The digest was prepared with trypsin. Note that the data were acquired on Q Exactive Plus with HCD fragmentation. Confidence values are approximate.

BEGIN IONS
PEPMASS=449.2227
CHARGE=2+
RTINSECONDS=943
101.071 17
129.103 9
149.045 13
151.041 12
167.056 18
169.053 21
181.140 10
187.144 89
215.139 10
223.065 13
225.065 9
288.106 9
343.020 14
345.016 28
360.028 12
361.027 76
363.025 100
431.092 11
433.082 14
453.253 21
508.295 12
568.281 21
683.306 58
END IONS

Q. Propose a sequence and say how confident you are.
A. TLDDSANR[Label:13C(6)] (confidence 99%)

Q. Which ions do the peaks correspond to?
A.
- y1, 181.140
- a2, 187.144
- b2, 215.139
- y4, 453.253
- y5, 568.281
- y6, 683.306